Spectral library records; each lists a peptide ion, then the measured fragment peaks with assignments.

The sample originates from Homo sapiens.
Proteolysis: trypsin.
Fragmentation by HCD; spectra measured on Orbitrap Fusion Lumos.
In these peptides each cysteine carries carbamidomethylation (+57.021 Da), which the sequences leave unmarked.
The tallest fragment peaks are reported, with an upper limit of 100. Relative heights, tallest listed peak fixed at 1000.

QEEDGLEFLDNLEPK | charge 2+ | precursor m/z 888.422
- '143.118': 86
- '147.058': 86
- '147.113': 132 y1
- '159.092': 84
- '171.113': 86
- '175.119': 188
- '178.220': 265
- '185.092': 74
- '186.033': 809
- '187.145': 77
- '195.076': 97
- '199.179': 82
- '201.123': 77
- '204.135': 157
- '212.103': 160
- '213.087': 123
- '213.158': 80
- '226.119': 95
- '226.154': 168 y2-H2O
- '228.134': 73
- '229.117': 102
- '230.114': 169 a2
- '240.098': 165 b2-H2O
- '241.082': 279 b2-NH3
- '242.148': 104
- '243.134': 88
- '244.165': 820 y2
- '245.077': 85
- '255.170': 103
- '258.109': 216 b2
- '269.127': 77
- '277.119': 76
- '292.129': 92
- '299.117': 654
- '302.099': 153 int(EDG)
- '319.162': 86
- '341.219': 161
- '342.129': 78
- '342.204': 93
- '343.162': 99 int(LDN)
- '355.197': 216 y3-H2O
- '369.139': 152 b3-H2O
- '370.127': 117 b3-NH3
- '373.206': 143 y3
- '404.248': 75
- '412.203': 277
- '472.204': 93 int(DNLE)
- '484.167': 170 b4-H2O
- '485.152': 95 b4-NH3
- '495.239': 380
- '524.161': 144
- '542.173': 366 b5-NH3
- '585.783': 83
- '600.341': 124 y5
- '609.257': 96
- '620.310': 128
- '632.804': 86
- '637.259': 90
- '674.822': 73
- '689.365': 104
- '697.354': 105 y6-H2O
- '715.364': 204 y6
- '732.363': 99
- '789.389': 113
- '828.441': 202 y7
- '835.403': 76
- '862.416': 115
- '870.437': 125
- '871.423': 110
- '874.414': 89
- '879.428': 268 p-H2O(2+)
- '879.922': 639 p-NH3(2+)
- '975.510': 432 y8
- '980.474': 83
- '981.479': 136
- '1022.533': 106
- '1024.528': 107
- '1038.542': 201
- '1046.524': 113
- '1070.541': 87
- '1086.553': 127 y9-H2O
- '1087.545': 133 y9-NH3
- '1104.556': 424 y9
- '1122.082': 95
- '1122.552': 114
- '1208.613': 148
- '1264.585': 1000
- '1274.651': 182 y11
- '1275.642': 235
- '1355.692': 113
- '1365.647': 203
- '1386.639': 122
- '1388.676': 96
- '1389.690': 186 y12
- '1436.675': 102
- '1479.736': 110
- '1514.680': 177 b13-H2O
- '1515.661': 150 b13-NH3
- '1518.740': 130 y13
- '1519.725': 144
Est. probability: 99%

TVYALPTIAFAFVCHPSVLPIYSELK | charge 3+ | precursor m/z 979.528
- '171.112': 29 int(PT-CO)
- '173.113': 24
- '173.128': 342 a2
- '178.221': 73
- '181.097': 54 int(PT-H2O)
- '199.107': 67 int(PT)
- '201.123': 314 b2
- '207.112': 80 int(YA-CO)
- '235.107': 206 int(YA)
- '260.196': 80 y2
- '263.139': 41 int(VY)
- '268.166': 55 int(TIA-H2O)
- '284.196': 25
- '286.175': 31 int(TIA)
- '294.181': 75 int(LPT-H2O)
- '296.198': 32
- '312.191': 93 int(LPT)
- '318.144': 27
- '319.165': 50
- '334.176': 39 int(VYA)
- '336.157': 23
- '346.176': 62 b3-H2O
- '348.192': 64 int(YAL)
- '362.171': 35
- '364.187': 401 b3
- '367.234': 66
- '371.229': 29 y3-H2O
- '383.230': 105 int(ALPT)
- '385.244': 29
- '389.228': 24
- '407.229': 83 a4
- '417.214': 163 b4-H2O
- '431.230': 134
- '435.224': 468 b4
- '437.218': 27 int(AFAF)
- '449.240': 44
- '476.273': 89 y4
- '502.305': 57
- '503.291': 48
- '512.289': 35
- '520.313': 53 a5
- '530.299': 180 b5-H2O
- '548.310': 66 b5
- '573.346': 27
- '583.326': 48
- '590.284': 38 int(PIYSE)
- '601.335': 77 int(PTIAFA)
- '639.337': 102 y5
- '703.371': 44 int(PIYSEL)
- '720.401': 23
- '730.395': 46
- '748.408': 75
- '762.344': 25
- '771.915': 27
- '797.099': 26
- '797.429': 81
- '819.435': 33
- '821.937': 26
- '833.375': 34
- '835.448': 28
- '847.476': 58
- '849.474': 324 y7
- '894.980': 42 y15(2+)
- '902.161': 33
- '904.445': 25
- '930.494': 65 y16(2+)
- '946.458': 24
- '962.554': 94 y8
- '1004.026': 124 y17(2+)
- '1007.494': 31
- '1039.545': 144 y18(2+)
- '1053.545': 34
- '1066.048': 40
- '1096.089': 84 y19(2+)
- '1116.568': 46
- '1144.562': 134
- '1146.593': 83
- '1147.109': 73
- '1148.650': 40 b11
- '1186.140': 49 y21-H2O(2+)
- '1186.626': 69 y21-NH3(2+)
- '1195.139': 1000 y21(2+)
- '1229.617': 27
- '1245.711': 535 y11
- '1251.675': 101 y22(2+)
- '1287.196': 49 y23(2+)
- '1287.692': 88 y23(2+) isotope
- '1356.135': 30
- '1356.655': 30
- '1368.727': 76 y24(2+)
- '1382.769': 153 y12
- '1427.719': 47
- '1524.795': 24 y13-H2O
- '1540.799': 178
- '1542.803': 275 y13
- '1641.869': 121 y14
- '1750.915': 44
- '1788.933': 126 b16
- '1859.970': 87 y16
- '1914.978': 35
Est. probability: 99%

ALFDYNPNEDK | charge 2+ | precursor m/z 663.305
- '120.081': 708 immonium F
- '129.102': 818 y1-H2O
- '130.086': 152 y1-NH3
- '136.076': 387 immonium Y
- '141.102': 218
- '143.118': 116
- '147.113': 259 y1
- '157.134': 763 a2
- '158.093': 86
- '159.092': 133
- '169.097': 234
- '169.133': 84
- '173.128': 170
- '175.119': 589
- '181.097': 121
- '183.113': 96
- '183.150': 119
- '185.129': 338 b2
- '197.128': 168
- '199.180': 122
- '200.103': 116
- '200.140': 81
- '201.124': 219
- '204.135': 89
- '212.103': 107
- '213.088': 82
- '215.139': 84
- '226.119': 94
- '227.176': 84
- '229.119': 128
- '233.165': 104
- '235.109': 102
- '244.093': 117
- '244.166': 116
- '253.093': 103
- '261.160': 183
- '263.103': 201
- '269.107': 116
- '270.181': 121
- '297.157': 272
- '299.173': 106
- '320.176': 84
- '331.167': 92
- '341.147': 93 int(PNE)
- '357.176': 85
- '368.178': 89
- '376.187': 144 int(LFD)
- '386.207': 80
- '412.184': 591
- '456.177': 115 int(PNED)
- '479.744': 91
- '497.274': 169
- '525.269': 122
- '548.358': 301
- '548.840': 104
- '583.315': 152
- '585.260': 94 y5-NH3
- '594.342': 257
- '600.349': 999
- '602.281': 899 y5
- '618.249': 84
- '635.384': 82
- '646.353': 255
- '654.338': 86
- '657.331': 87
- '682.367': 90
- '713.434': 226
- '716.326': 300 y6
- '723.383': 128
- '743.883': 86
- '744.382': 95
- '761.420': 96
- '774.337': 105
- '800.465': 1000
- '802.457': 131
- '811.409': 118
- '837.469': 87
- '879.390': 526 y7
- '887.409': 80
- '888.497': 161
- '908.479': 136
- '913.550': 364
- '929.478': 91
- '958.479': 326
- '959.522': 184
- '967.568': 171
- '968.574': 689
- '994.418': 595 y8
- '997.511': 118
- '1028.579': 543
- '1033.537': 138
- '1057.540': 116
- '1058.601': 131
- '1075.525': 97
- '1097.567': 88
- '1098.555': 116
- '1128.654': 85
- '1141.486': 663 y9
- '1156.638': 317
- '1227.674': 248
Est. probability: 99%

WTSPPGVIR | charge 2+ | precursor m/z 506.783
- '102.055': 61
- '104.053': 87
- '110.072': 181
- '120.081': 597
- '129.103': 182
- '130.065': 206
- '130.087': 76
- '132.081': 67
- '136.076': 351
- '141.103': 60
- '143.118': 73
- '144.078': 65
- '147.113': 130
- '157.098': 95
- '158.093': 54 y1-NH3
- '159.092': 502 immonium W
- '167.082': 65
- '170.061': 102
- '170.096': 57
- '172.073': 53
- '173.129': 108
- '175.120': 244 y1
- '185.093': 120
- '191.118': 124
- '197.129': 90
- '199.181': 838
- '201.124': 96
- '213.088': 74
- '215.117': 68
- '217.135': 88
- '219.114': 87
- '221.129': 73
- '223.108': 64
- '227.176': 274
- '232.141': 425
- '233.166': 80
- '242.129': 89
- '243.113': 55
- '245.129': 64
- '249.124': 62
- '249.160': 52
- '253.098': 68
- '255.147': 47
- '260.141': 92 a2
- '270.125': 102 b2-H2O
- '271.109': 109
- '271.178': 114 y5(2+)
- '276.168': 397
- '288.136': 98 b2
- '288.204': 63 y2
- '298.178': 52
- '319.704': 402 y6(2+)
- '347.169': 173 a3
- '354.215': 104 y7-H2O(2+)
- '357.157': 93 b3-H2O
- '391.195': 125
- '428.228': 62
- '432.759': 96
- '444.295': 79 y4
- '451.739': 49
- '468.270': 130
- '476.213': 252
- '480.251': 63
- '485.248': 52
- '488.264': 51
- '490.264': 216
- '515.770': 64
- '537.271': 86
- '541.348': 477 y5
- '546.280': 74
- '560.794': 67
- '567.340': 213
- '572.792': 64
- '575.299': 48
- '589.298': 399
- '603.331': 65
- '619.310': 70
- '638.401': 587 y6
- '646.329': 74
- '680.423': 93
- '691.334': 55
- '699.343': 57
- '700.333': 116
- '707.422': 49 y7-H2O
- '709.891': 56
- '717.356': 369
- '720.360': 101
- '725.434': 1000 y7
- '737.397': 68
- '748.351': 292
- '761.462': 67
- '767.456': 290
- '785.401': 65
- '810.337': 73
- '817.433': 54
- '826.481': 437 y8
- '848.495': 68
- '864.505': 55
- '877.414': 117
- '954.495': 73
Est. probability: 99%

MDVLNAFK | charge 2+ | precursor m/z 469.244
- '102.055': 19
- '104.053': 592 immonium M
- '110.072': 32
- '120.081': 152 immonium F
- '126.055': 30
- '127.087': 22
- '129.102': 131 y1-H2O
- '130.068': 23
- '130.087': 63 y1-NH3
- '136.076': 88
- '145.061': 15
- '147.113': 163 y1
- '158.093': 26 int(NA-CO)
- '159.092': 16
- '159.113': 21
- '174.059': 157
- '175.090': 27
- '175.119': 73
- '178.219': 18
- '181.097': 18
- '183.113': 31
- '183.150': 21
- '185.165': 54 int(VL-CO)
- '186.088': 53 int(NA)
- '187.108': 48 int(DV-CO)
- '187.145': 19
- '197.129': 22
- '199.181': 33
- '200.140': 18 int(LN-CO)
- '201.070': 234
- '202.053': 31
- '211.144': 34
- '213.160': 31 int(VL)
- '215.103': 61 int(DV)
- '215.139': 18
- '219.080': 291 a2
- '227.177': 16
- '228.135': 95 int(LN)
- '233.166': 16
- '243.135': 19
- '244.167': 15
- '246.128': 23
- '247.075': 643 b2
- '260.198': 16
- '264.149': 15
- '267.117': 25
- '270.146': 24
- '276.171': 33 y2-H2O
- '294.182': 264 y2
- '299.172': 154 int(LNA)
- '300.138': 20
- '305.162': 16
- '318.149': 20 a3
- '327.204': 76 int(VLN)
- '328.190': 45 int(DVL)
- '333.157': 70 int(NAF)
- '346.145': 111 b3
- '354.701': 25
- '356.193': 20
- '365.220': 205 y3
- '370.248': 28
- '398.241': 81 int(VLNA)
- '400.184': 23
- '401.219': 25
- '418.247': 39
- '426.234': 17
- '432.228': 21
- '442.231': 78 int(DVLN)
- '445.243': 28
- '446.240': 34 int(LNAF)
- '460.736': 20 p-NH3(2+)
- '462.236': 82 y4-NH3
- '474.282': 18
- '479.263': 340 y4
- '485.274': 25
- '496.244': 30
- '500.290': 20
- '513.269': 182
- '517.314': 21
- '545.311': 17
- '575.320': 29 y5-NH3
- '585.337': 44
- '592.347': 549 y5
- '609.335': 18
- '615.315': 26
- '643.307': 26
- '653.379': 20
- '660.343': 22
- '674.385': 19 y6-NH3
- '691.416': 629 y6
- '702.368': 18
- '708.397': 46
- '710.385': 26
- '726.358': 17
- '772.448': 18
- '788.432': 40 y7-H2O
- '789.419': 57 y7-NH3
- '806.442': 1000 y7
- '816.431': 22
- '860.451': 24
Est. probability: 99%

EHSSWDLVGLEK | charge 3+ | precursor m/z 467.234
- '129.102': 236 y1-H2O
- '130.065': 246
- '130.086': 102 y1-NH3
- '136.076': 177
- '141.102': 28
- '143.118': 130 int(GL-CO)
- '147.113': 205 y1
- '157.097': 36 int(VG)
- '159.092': 132 immonium W
- '169.134': 33
- '171.113': 113 int(GL)
- '173.129': 36
- '175.119': 67
- '183.113': 68
- '183.150': 28
- '185.092': 93
- '185.165': 124 int(LV-CO)
- '187.087': 41
- '187.108': 74
- '187.144': 28
- '197.129': 64
- '199.181': 64
- '201.124': 119
- '212.103': 35
- '213.160': 52 int(LV)
- '215.139': 80 int(LE-CO)
- '221.103': 81
- '225.124': 31 int(LE-H2O)
- '233.165': 132
- '240.135': 87
- '241.082': 31
- '243.135': 147 int(LE)
- '249.099': 155 b2-H2O
- '251.151': 38
- '254.150': 28
- '255.152': 30
- '258.145': 271 y2-H2O
- '260.197': 72
- '267.110': 290 b2
- '270.182': 65 int(LVG)
- '273.169': 33 y5(2+)
- '276.156': 204 y2
- '282.121': 30
- '291.128': 111
- '300.128': 29
- '305.126': 28 b5-H2O(2+)
- '314.131': 37 b5(2+)
- '336.132': 88 b3-H2O
- '337.191': 53
- '338.207': 40
- '340.124': 29
- '341.220': 36
- '354.144': 75 b3
- '355.161': 47
- '355.236': 36
- '371.231': 35 y3-H2O
- '389.241': 72 y3
- '399.227': 47 int(VGLE)
- '413.182': 41 a4
- '414.190': 42
- '423.164': 82 b4-H2O
- '441.175': 31 b4
- '446.262': 1000 y4
- '450.235': 55
- '460.317': 29
- '474.251': 28
- '476.179': 31 int(SSWD)
- '545.330': 581 y5
- '550.266': 49
- '559.388': 32
- '575.309': 32
- '576.320': 45
- '581.249': 29
- '595.216': 60
- '608.351': 47
- '609.247': 43 b5-H2O
- '613.227': 96
- '618.317': 43
- '627.249': 33 b5
- '658.412': 186 y6
- '672.375': 73
- '673.378': 123
- '681.302': 44
- '688.403': 30
- '692.401': 44
- '694.372': 29
- '706.256': 37
- '709.324': 43
- '721.390': 60
- '722.369': 46
- '724.269': 290 b6-H2O
- '742.281': 518 b6
- '773.444': 79 y7
- '820.444': 31
- '821.463': 28
- '827.373': 62 a7
- '836.413': 32
- '837.360': 87 b7-H2O
- '855.364': 255 b7
- '893.424': 32
Est. probability: 99%